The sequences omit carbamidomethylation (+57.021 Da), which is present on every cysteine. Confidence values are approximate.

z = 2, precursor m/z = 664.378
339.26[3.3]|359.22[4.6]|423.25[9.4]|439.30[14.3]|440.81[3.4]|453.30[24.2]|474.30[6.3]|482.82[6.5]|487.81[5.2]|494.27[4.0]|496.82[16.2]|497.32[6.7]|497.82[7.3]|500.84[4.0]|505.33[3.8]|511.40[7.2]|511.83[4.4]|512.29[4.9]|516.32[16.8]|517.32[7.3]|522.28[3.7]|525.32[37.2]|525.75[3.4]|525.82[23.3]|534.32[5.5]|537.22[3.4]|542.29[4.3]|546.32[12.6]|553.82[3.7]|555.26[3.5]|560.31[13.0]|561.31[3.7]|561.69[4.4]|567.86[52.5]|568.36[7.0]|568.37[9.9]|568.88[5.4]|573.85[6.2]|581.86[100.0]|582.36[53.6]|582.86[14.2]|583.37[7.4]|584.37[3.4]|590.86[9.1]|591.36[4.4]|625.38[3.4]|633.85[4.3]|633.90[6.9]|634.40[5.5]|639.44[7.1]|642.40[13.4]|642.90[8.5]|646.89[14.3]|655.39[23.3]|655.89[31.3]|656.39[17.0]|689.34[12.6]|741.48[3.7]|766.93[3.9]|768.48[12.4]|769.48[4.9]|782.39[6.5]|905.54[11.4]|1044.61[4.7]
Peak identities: 423.25 = y4; 560.31 = y5; 689.34 = y6; 522.28 = y9 2+; 511.40 = b4; 639.44 = b5; 768.48 = b6; 905.54 = b7; 453.30 = b7 2+; 496.82 = b8 2+; 525.32 = b9 2+; 581.86 = b10 2+; 542.29 = y5-H2O; 494.27 = b4-NH3; 655.39 = precursor-H2O 2+; 561.31 = y5 13C; 769.48 = b6 13C
Peptide call: KRLLQEHSGIF
Assignment confidence: almost certain
Calculated mass: 1326.7408 Da; Explained intensity: 39%; Bond coverage: 8 of 10; Observed mass: 1326.741 Da; Order not shown by the fragments: K1-R2

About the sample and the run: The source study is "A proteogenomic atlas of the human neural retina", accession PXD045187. Derived from Homo sapiens. Experimental condition: material: neural retina; clinical group: healthy (no visual impairment). Protein cleavage by chymotrypsin. The mass spectrometer was timsTOF Pro 2. Expect fragment mass errors of up to 0.5 m/z.